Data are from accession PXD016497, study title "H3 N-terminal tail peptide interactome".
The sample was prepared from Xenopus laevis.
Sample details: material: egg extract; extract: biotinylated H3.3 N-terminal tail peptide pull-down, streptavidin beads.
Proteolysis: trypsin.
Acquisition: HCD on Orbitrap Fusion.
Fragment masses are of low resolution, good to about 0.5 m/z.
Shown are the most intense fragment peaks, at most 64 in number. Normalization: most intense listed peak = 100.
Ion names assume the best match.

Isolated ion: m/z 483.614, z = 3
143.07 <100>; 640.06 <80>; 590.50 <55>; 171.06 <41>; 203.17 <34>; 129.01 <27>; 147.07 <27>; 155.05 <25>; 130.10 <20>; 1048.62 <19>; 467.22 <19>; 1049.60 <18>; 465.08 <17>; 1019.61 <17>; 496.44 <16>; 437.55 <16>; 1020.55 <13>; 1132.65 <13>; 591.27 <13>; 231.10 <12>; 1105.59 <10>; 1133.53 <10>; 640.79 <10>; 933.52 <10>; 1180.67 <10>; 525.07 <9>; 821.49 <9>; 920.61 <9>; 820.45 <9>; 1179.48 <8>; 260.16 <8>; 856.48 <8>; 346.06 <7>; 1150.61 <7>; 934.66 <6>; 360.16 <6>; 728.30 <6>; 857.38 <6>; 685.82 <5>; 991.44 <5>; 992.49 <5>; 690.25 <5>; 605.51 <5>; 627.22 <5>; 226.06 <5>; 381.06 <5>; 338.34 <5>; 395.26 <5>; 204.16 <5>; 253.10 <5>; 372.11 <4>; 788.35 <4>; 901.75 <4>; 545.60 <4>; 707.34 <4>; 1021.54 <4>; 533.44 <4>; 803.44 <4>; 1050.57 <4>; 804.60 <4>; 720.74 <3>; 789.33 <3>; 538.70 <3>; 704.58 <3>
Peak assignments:
mz,ion
147.07,y1
260.16,y2
707.34,y5
820.45,y6
933.52,y7
467.22,y7++
1048.62,y8
525.07,y8++
1179.48,y9
590.50,y9++
640.06,y10++
171.06,b2
129.01,y1-H2O
803.44,y6-NH3
143.07,a2
934.66,y7 iso1
Potential peptides:
1. AVVMDLLRQYLK (0.99)
Monoisotopic mass: 1447.8221 Da
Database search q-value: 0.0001